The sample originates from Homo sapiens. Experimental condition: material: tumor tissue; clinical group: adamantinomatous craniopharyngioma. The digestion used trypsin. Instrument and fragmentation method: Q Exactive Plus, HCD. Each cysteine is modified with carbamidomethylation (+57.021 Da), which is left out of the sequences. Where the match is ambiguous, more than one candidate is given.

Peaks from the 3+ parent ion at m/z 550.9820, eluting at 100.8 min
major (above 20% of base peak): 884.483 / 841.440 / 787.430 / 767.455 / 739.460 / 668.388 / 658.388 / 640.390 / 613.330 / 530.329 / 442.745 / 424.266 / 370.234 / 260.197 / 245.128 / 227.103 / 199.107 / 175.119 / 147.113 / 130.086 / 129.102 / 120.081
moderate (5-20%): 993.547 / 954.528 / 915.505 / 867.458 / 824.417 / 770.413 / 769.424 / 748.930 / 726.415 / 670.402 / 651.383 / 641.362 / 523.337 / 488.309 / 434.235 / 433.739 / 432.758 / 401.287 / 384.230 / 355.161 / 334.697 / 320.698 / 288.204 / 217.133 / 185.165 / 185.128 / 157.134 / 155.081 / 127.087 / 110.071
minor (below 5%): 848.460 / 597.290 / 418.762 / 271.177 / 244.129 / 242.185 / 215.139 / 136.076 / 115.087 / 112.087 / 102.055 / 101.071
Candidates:
1. GPLRPFVPEQELLR (high, 99%)
Modified residues: none; Theoretical neutral mass: 1649.9253 Da; Error: -0.7 ppm; Matched intensity: 65%; Protein match: Alpha-tubulin N-acetyltransferase 1 (ATAT1, Q5SQI0); Organism: Homo sapiens; Order not fixed by the main ion series: G1-P2, L3-R4, P5-F6
Assigned peaks:
101.071,Q immonium
102.055,E immonium
112.087,R-NH3 immonium
120.081,F immonium
127.087,a2
155.081,b2
175.119,y1
199.107,int PE-CO
217.133,int PF-CO
227.103,int PE
245.128,int PF
271.177,y2-NH3
288.204,y2
334.697,b6 2+
355.161,int PEQ
384.230,b7 2+
401.287,y3
424.266,b4
432.758,b8 2+
433.739,y7-H2O 2+
434.235,y7-NH3 2+
442.745,y7 2+
530.329,y4
597.290,int PEQEL
640.390,a6
641.362,y5-NH3
658.388,y5
668.388,b6
739.460,a7
748.930,y12 2+
767.455,b7
769.424,y6-H2O
787.430,y6
867.458,y7-NH3
884.483,y7
993.547,b9
Likely also present: RLEVDIDIK (2+), giving y1 147.113, y2 260.197, y4 488.309, b5 613.330, b6 726.415, b7 841.440, b8 954.528